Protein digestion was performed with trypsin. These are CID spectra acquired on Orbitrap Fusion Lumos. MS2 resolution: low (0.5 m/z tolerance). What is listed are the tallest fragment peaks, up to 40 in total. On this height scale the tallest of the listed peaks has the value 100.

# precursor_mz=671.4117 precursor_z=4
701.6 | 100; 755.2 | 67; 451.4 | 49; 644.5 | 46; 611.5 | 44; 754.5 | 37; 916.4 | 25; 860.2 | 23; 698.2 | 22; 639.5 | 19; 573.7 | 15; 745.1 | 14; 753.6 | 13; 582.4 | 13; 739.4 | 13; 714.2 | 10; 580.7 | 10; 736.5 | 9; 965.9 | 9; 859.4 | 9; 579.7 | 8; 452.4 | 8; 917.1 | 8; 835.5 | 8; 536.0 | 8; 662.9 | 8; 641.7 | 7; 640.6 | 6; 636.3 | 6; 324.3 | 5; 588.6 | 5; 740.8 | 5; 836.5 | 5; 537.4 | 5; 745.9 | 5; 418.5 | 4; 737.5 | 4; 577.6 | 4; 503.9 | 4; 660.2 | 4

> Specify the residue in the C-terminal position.
That is lysine (K).

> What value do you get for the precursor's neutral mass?
The neutral mass is 2681.618 Da, from (m/z − 1.00728) × 4.

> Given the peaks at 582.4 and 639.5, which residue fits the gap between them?
The spacing of 57.1 matches glycine (G), whose residue mass is 57.0.

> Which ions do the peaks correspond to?
451.4 y1 +K[TMTpro]
582.4 y2 +M
639.5 y3 +G
753.6 y4 +N
588.6 y8²⁺
701.6 y10²⁺ +LI
577.6 b8²⁺
641.7 b9²⁺ +Q
698.2 b10²⁺ +L
754.5 b11²⁺ +I
859.4 b13²⁺ +PI
916.4 b14²⁺ +L
965.9 b15²⁺ +V
736.5 y4-NH3
835.5 y5-NH3
452.4 y1 M+1
640.6 y3 M+1
737.5 y4-NH3 M+1
836.5 y5-NH3 M+1

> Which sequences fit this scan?
[TMTpro]-EVLASHLVQLIPILVNGMK[TMTpro] (0.99)

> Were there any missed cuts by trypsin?
The peptide contains none.

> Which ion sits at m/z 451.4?
Identity of m/z 451.4: y1 - the last residue (K), charge 1+.

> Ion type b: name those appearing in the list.
b8, b9, b10, b11, b13, b14 and b15.